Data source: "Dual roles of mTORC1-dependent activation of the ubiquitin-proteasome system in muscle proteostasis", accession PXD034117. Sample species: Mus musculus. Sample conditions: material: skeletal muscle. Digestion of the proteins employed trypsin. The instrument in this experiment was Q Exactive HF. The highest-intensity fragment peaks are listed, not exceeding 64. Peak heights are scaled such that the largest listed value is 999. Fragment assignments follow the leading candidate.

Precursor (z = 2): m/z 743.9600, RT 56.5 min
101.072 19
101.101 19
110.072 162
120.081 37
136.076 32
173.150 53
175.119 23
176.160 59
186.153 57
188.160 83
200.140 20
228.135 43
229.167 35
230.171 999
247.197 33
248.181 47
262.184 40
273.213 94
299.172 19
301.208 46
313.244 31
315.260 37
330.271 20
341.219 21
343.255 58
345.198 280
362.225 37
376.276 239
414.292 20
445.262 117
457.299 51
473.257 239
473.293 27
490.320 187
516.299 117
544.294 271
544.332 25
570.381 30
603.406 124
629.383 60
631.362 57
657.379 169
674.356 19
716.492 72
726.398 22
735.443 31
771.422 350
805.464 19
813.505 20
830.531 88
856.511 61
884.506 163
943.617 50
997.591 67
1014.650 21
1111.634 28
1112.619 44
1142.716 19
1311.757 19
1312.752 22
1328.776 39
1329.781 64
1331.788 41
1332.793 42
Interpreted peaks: y_1 (376.28), y_2 (490.32), y_3 (603.41), y_4 (716.49), y_5 (830.53), y_6 (943.62), y_7 (1014.65), y_8 (1142.72), b_1 (345.20), b_2 (473.26), b_3 (544.29), b_4 (657.38), b_5 (771.42), b_6 (884.51), b_7 (997.59), b_8 (1111.63), y_2-NH3 (473.29), y_5-NH3 (813.51), a_2 (445.26), a_3 (516.30), a_4 (629.38), a_6 (856.51), precursor-NH3++ (735.44), internal LN-CO (200.14), internal LN (228.14), internal ALN (299.17), internal LNL (341.22), imm. Q (101.07), tag ion (230.17)
Peptide: (+229.16)-DQALNLLNK(+229.16)
Estimated probability: 99%
Also possible: none
Mods: a TMT 6/10/11-plex tag on the N-terminus and a TMT 6/10/11-plex tag on K9
Elemental formula: C60[13C]8H117N15[15N]2O19
Monoisotopic mass: 1485.8921 Da
Precursor error: +9.0 ppm
Intensity explained: 72%
Source protein: Protein unc-45 homolog B (Unc45b, Q8CGY6)
Protein positions: 297-305
Measured neutral mass: 1485.905 Da
Order not fixed by the main ion series: none